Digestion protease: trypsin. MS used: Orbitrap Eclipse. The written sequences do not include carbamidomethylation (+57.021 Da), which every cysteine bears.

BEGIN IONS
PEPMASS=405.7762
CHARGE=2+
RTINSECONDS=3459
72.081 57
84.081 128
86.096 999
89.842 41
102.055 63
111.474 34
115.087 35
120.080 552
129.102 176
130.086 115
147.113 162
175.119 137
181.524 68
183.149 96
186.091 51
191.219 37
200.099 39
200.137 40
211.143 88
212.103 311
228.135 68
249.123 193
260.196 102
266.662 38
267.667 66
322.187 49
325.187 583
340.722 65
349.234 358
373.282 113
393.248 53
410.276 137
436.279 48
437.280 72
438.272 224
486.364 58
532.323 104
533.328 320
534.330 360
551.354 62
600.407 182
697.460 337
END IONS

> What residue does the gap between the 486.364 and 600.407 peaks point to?
It works out to 114.043, which fits asparagine (N) (residue mass 114.043).

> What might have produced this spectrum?
IPNIILK
Probability: 99%
Other contenders: none close

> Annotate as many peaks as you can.
imm K-NH3 = 84.081; imm L/I = 86.096; y1-H2O = 129.102; y1-NH3 = 130.086; y1 = 147.113; a2 = 183.149; internal NI-CO = 200.137; b2 = 211.143; internal PN = 212.103; internal NI = 228.135; y2 = 260.196; b3 = 325.187; y6-NH3²⁺ = 340.722; y6²⁺ = 349.234; y3 = 373.282; a4 = 410.276; b4 = 438.272; y4 = 486.364; b5-NH3 = 534.330; b5 = 551.354; y5 = 600.407; y6 = 697.460

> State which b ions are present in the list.
b2, b3, b4 and b5.